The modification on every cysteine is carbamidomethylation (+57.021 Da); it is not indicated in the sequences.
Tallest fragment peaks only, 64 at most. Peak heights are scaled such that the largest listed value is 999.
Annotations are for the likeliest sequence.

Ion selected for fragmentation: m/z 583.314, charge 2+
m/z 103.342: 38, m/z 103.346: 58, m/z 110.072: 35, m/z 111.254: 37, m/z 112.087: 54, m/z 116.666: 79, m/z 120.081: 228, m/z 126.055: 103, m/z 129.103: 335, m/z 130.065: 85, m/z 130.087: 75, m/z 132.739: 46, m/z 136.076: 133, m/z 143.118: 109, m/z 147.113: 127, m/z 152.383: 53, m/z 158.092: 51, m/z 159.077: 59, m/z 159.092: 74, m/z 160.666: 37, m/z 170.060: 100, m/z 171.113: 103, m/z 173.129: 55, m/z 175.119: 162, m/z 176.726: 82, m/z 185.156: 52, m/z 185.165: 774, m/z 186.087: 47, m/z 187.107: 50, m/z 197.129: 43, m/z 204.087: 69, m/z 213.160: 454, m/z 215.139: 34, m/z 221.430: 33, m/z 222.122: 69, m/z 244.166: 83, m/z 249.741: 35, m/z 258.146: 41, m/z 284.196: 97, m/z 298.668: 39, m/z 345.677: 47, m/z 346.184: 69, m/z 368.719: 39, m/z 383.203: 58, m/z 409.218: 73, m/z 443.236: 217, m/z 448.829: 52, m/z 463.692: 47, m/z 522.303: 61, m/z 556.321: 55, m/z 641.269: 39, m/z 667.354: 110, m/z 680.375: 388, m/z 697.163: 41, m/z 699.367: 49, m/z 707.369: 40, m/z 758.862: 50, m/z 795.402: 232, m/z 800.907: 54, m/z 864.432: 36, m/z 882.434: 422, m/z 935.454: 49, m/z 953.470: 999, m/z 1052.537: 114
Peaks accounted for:
- 175.119: y(1)
- 409.218: y(3)
- 522.303: y(4)
- 680.375: y(6)
- 795.402: y(7)
- 882.434: y(8)
- 953.470: y(9)
- 1052.537: y(10)
- 213.160: b(2)
- 284.196: b(3)
- 158.092: y(1)-NH3
- 935.454: y(9)-H2O
- 185.165: a(2)
- 143.118: VA-CO internal
- 159.077: AS internal
- 171.113: VA internal
- 197.129: TI-H2O internal
- 215.139: TI internal
- 258.146: VAS internal
- 112.087: imm R-NH3
- 120.081: imm F
ID: IVASN(+0.98)GTIFSR
Est. probability: 0.99
Also possible: none
Modified residues: deamidation on N5
Molecular formula: C51H84N14O17
Share of listed intensity explained: 60%
Cleavages seen: 8 of 10
Organism: Stylophora pistillata
Precursor neutral mass: 1164.613 Da
Residues whose order the peaks leave open: G6-T7, F9-S10

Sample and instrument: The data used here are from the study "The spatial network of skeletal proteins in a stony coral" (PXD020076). Organism of origin: Stylophora pistillata. Recorded for this sample: material: skeleton (cleaned skeletal powder); treatment: BS3 cross-linking; extract: EDTA-soluble skeletal organic matrix. Proteins were proteolysed with trypsin. The mass spectrometer used for acquisition was Q Exactive HF.